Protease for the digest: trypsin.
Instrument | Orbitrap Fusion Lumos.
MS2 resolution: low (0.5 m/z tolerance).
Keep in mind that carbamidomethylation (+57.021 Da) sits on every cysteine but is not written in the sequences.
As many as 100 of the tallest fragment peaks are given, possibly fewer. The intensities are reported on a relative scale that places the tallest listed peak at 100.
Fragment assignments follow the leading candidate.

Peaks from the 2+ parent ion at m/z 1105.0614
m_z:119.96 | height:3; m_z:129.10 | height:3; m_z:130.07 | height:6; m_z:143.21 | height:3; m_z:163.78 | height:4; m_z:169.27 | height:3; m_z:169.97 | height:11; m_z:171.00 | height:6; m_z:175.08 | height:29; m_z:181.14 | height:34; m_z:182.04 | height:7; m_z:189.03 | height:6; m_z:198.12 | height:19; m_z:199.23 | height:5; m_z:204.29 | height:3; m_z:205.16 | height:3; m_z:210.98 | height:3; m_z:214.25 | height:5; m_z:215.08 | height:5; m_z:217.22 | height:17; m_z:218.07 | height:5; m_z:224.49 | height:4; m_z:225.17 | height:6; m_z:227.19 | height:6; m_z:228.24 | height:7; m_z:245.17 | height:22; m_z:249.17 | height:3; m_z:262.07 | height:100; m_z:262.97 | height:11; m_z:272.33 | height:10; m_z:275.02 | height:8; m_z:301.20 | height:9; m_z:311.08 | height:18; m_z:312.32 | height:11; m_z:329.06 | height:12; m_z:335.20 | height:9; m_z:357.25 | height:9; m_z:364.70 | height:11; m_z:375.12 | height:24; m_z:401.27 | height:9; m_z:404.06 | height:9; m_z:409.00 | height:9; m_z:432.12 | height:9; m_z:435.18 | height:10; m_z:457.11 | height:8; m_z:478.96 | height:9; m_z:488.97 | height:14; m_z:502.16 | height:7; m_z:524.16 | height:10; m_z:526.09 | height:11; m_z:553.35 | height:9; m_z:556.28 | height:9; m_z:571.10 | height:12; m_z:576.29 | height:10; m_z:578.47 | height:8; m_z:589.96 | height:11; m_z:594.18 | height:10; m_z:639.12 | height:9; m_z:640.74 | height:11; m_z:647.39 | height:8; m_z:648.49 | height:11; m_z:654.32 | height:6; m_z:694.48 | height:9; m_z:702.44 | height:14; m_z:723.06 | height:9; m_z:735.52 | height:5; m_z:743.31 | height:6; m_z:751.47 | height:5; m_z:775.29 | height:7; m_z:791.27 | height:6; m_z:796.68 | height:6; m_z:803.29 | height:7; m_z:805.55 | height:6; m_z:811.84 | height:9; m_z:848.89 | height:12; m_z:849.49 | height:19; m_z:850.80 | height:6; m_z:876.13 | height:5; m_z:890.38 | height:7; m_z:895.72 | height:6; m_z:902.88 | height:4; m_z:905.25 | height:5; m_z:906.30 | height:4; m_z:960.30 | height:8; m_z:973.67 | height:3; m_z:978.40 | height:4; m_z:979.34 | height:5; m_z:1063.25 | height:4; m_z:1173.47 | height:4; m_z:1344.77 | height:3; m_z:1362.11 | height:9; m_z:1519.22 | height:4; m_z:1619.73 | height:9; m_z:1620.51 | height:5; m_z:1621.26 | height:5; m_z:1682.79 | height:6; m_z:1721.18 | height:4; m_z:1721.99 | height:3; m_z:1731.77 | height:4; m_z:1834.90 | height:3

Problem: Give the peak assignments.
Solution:
- y1, 175.08
- y3, 401.27
- y5, 647.39
- y14, 1619.73
- y16, 1834.90
- b2, 262.07
- b3, 375.12
- b4, 488.97
- b8, 905.25
- b2-NH3, 245.17
- b3-H2O, 357.25
- immonium F, 119.96
- b8 iso1, 906.30

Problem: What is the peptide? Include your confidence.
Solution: NM(ox)INTEEGITLENSFVLLR 99%

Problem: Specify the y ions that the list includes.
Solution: y1, y3, y5, y14 and y16.